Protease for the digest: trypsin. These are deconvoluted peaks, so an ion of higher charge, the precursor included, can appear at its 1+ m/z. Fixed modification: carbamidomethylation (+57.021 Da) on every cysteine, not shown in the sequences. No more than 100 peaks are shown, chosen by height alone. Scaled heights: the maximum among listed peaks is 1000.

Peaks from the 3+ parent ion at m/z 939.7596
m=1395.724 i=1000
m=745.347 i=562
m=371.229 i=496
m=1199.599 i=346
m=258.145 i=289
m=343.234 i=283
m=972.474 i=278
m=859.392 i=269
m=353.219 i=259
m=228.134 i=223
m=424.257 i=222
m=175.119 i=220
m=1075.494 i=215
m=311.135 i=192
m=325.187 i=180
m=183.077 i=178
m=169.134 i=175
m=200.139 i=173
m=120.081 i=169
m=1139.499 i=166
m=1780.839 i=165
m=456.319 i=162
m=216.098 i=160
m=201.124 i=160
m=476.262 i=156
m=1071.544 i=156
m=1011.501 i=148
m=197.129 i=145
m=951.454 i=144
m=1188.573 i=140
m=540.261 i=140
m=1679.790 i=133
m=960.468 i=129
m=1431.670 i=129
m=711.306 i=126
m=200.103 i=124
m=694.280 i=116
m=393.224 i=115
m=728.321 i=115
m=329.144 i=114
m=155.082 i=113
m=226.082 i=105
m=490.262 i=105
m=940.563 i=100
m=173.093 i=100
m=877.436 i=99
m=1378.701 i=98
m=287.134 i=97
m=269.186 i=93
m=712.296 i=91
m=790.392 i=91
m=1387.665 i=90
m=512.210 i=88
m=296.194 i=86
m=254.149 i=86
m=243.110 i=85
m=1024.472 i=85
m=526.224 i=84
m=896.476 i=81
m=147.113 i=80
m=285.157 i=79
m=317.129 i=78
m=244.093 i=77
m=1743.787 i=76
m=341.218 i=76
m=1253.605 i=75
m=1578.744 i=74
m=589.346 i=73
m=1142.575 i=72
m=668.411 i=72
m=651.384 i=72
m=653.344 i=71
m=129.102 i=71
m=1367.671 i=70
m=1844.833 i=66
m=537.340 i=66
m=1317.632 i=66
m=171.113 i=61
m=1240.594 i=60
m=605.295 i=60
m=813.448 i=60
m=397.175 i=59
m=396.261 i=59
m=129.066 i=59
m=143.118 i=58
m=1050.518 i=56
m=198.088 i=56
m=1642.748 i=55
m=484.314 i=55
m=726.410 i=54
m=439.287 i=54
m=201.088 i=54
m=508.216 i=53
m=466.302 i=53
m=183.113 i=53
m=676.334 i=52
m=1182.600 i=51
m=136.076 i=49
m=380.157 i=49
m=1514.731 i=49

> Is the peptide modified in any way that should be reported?
Yes, it is modified: oxidation on M17 and oxidation on M21.

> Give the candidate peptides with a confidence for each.
EAQNTNAMLTTFNEIDM(ox)SHIM(ox)AFR (confidence 0.99)

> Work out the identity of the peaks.
- 175.119: y1
- 393.224: y3
- 540.261: y4
- 653.344: y5
- 877.436: y7
- 1024.472: y8
- 1139.499: y9
- 1642.748: y13
- 1743.787: y14
- 1844.833: y15
- 201.088: b2
- 329.144: b3
- 476.262: y4-CH4SO
- 589.346: y5-CH4SO
- 726.410: y6-CH4SO
- 960.468: y8-CH4SO
- 1075.494: y9-CH4SO
- 1317.632: y11-CH4SO
- 1431.670: y12-CH4SO
- 1578.744: y13-CH4SO
- 1679.790: y14-CH4SO
- 1780.839: y15-CH4SO
- 183.077: b2-H2O
- 311.135: b3-H2O
- 526.224: b5-H2O
- 711.306: b7-H2O
- 712.296: b7-NH3
- 173.093: a2
- 120.081: imm F

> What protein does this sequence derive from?
Dihydrolipoyllysine-residue succinyltransferase component of 2-oxoglutarate dehydrogenase complex, mitochondrial (LOC118278521, A0A9R0DHN7, Spodoptera frugiperda), residues 258 to 281 (not unique: other genes encoding it, 2).

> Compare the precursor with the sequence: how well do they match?
The expected m/z is 939.7595, making the error +0.1 ppm.

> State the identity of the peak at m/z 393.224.
At m/z 393.224 the ion is y3, which denotes the last 3 residues (AFR), charge 1+.

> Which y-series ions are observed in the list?
y1, y3, y4, y5, y7, y8, y9, y13, y14 and y15.